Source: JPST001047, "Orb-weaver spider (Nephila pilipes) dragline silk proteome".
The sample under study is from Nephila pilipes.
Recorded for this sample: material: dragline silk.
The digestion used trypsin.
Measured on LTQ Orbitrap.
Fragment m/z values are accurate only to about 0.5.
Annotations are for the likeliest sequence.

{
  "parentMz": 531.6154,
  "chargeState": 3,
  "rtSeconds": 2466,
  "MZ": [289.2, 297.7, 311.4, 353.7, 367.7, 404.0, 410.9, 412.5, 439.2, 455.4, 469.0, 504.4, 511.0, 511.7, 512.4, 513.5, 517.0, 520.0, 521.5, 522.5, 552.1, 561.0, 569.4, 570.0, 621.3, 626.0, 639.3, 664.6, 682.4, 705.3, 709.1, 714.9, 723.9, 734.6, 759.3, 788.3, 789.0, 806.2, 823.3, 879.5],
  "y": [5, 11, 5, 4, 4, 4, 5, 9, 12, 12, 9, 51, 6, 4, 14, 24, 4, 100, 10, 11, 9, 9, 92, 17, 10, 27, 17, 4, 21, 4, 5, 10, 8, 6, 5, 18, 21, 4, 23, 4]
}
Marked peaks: 297.7 (y5^2), 823.3 (y7 +ND), 412.5 (y7^2), 469.0 (y8^2 +I), 512.4 (y9^2 +S), 569.4 (y10^2 +N), 626.0 (y11^2 +I), 682.4 (y12^2 +L), 455.4 (y12^3), 439.2 (b4-NH3), 639.3 (b6-H2O), 714.9 (b13-H2O^2), 723.9 (b13^2 or y13-H2O^2)
Call: QTLINSINDM[Oxidation]KATK
Posterior probability: 99%
Competing matches: none in contention
Mods: oxidation on M10
Mass error: +0.3 ppm
Bonds covered: 7 of 13
Observed mass: 1591.824 Da
Order taken from the database: Q1-T2, N8-D9, M10-K14